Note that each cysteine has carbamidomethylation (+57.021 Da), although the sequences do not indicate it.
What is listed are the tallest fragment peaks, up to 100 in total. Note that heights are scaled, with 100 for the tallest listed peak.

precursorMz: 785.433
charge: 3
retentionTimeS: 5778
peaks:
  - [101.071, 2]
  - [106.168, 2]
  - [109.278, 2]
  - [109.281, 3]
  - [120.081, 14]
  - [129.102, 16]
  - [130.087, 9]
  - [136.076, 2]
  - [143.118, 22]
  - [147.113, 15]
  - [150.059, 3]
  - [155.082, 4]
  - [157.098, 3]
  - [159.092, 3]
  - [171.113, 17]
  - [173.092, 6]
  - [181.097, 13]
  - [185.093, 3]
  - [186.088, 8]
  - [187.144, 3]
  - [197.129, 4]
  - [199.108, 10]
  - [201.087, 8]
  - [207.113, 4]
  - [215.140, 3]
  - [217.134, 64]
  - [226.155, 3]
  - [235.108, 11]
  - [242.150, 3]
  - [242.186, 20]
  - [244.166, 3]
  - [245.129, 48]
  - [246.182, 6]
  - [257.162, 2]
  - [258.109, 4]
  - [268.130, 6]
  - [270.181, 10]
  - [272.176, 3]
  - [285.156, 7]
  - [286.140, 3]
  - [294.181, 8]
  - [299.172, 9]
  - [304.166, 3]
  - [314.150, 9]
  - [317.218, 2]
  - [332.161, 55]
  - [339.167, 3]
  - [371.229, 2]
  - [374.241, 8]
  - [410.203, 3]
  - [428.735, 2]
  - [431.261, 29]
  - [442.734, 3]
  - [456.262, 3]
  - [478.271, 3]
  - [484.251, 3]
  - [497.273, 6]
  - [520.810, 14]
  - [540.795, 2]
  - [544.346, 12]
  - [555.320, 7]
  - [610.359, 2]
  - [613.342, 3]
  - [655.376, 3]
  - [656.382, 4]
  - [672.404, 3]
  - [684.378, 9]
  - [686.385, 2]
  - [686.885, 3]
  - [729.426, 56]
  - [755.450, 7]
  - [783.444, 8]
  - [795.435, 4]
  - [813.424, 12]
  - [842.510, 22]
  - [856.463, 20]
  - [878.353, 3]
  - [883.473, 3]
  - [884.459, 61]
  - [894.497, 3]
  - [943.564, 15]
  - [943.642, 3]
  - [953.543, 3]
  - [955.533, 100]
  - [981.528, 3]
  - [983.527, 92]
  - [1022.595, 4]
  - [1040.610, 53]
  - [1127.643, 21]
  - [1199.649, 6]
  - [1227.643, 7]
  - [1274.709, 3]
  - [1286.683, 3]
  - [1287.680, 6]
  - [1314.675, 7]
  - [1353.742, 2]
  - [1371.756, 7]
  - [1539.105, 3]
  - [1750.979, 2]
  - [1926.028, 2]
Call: AEGIARSAGAVPFSPTLGQIGGAVK
Match confidence: 99%
Close rivals: none in contention
Theoretical neutral mass: 2353.2754 Da; Intensity explained: 86%; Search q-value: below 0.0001; Taxon: Mus musculus; Neutral mass: 2353.277 Da; Residues the ladder does not order: A1-E2, I4-G9
Peak labels: imm. Q 101.07, imm. F 120.08, y1-18 129.10, y1-17 130.09, internal-GI-28 143.12, y1 147.11, internal-SP-28 157.10, internal-GI 171.11, a2 173.09, internal-PT-18 181.10, internal-SP 185.09, internal-GQ 186.09, internal-TL-28 187.14, internal-VP 197.13, internal-PT 199.11, b2 201.09, internal-FS-28 207.11, internal-TL 215.14, internal-PF-28 217.13, internal-FS 235.11, internal-QI 242.15, internal-PF 245.13, y2 246.18, b3 258.11, internal-SPT-18 268.13, internal-GGAV 285.16, internal-SPT 286.14, internal-LGQ 299.17, internal-PFS-18 314.15, y3 317.22, internal-PFS 332.16, y4 374.24, y5 431.26, b10^2 442.73, internal-PTLGQ 497.27, y11^2 520.81, b12^2 540.80, y6 544.35, y12-18^2 555.32, internal-PTLGQI 610.36, y7-17 655.38, y7 672.40, y14^2 686.39, y14^2 isotope 686.89, y8 729.43, b9 813.42, y9 842.51, a10 856.46, b10 884.46, y10 943.56, a11 955.53, b11 983.53, y11-18 1022.60, y11 1040.61, y12 1127.64, a13 1199.65, b13 1227.64, y13 1274.71, a14 1286.68, b14 1314.68, y14-18 1353.74, y14 1371.76

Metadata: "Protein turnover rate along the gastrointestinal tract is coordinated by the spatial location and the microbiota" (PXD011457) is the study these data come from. The sample under study is from Mus musculus. Sample conditions: fraction: SAX fraction pH 11. Digestion protease: trypsin. MS2 fragmentation method: HCD.